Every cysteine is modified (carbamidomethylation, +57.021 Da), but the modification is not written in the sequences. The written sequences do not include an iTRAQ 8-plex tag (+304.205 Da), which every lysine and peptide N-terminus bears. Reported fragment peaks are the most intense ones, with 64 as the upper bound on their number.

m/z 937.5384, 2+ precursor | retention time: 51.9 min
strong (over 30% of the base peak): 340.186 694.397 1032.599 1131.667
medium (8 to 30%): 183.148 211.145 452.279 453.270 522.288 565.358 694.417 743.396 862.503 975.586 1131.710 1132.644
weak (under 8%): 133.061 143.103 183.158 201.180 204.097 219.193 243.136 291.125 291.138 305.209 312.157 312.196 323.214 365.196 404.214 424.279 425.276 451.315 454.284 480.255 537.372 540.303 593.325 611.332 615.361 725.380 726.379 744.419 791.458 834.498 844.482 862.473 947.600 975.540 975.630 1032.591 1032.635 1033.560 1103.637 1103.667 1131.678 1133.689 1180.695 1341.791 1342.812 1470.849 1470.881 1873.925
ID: FIEPAIGVPLEISAN
Probability: 99%
Next best: none in contention
Calculated mass: 1873.0504 Da
Explained intensity: 67%
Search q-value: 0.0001
Matched peaks: 133.061 (y1), 183.148 (internal PL-CO), 204.097 (y2), 211.145 (internal PL), 243.136 (internal IE), 291.125 (y3), 340.186 (internal IEP), 404.214 (y4), 424.279 (a1), 452.279 (b1), 453.270 (internal PLEI), 537.372 (a2), 540.303 (internal PLEIS), 565.358 (b2), 694.417 (b3), 725.380 (y7-H2O), 726.379 (y7-NH3), 743.396 (y7), 791.458 (b4), 834.498 (a5), 844.482 (b5-H2O), 862.503 (b5), 975.586 (b6), 1032.599 (b7), 1103.667 (a8), 1131.667 (b8), 1341.791 (b10), 1470.849 (b11)

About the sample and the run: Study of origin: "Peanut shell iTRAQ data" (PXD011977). Biological source: Arachis hypogaea. Experimental condition: run type: fraction series; material: shell; extract: high-pH reversed-phase peptide fraction; itraq channels: mixed treatment conditions. Proteolysis was carried out with trypsin. The instrument in this experiment was TripleTOF 5600.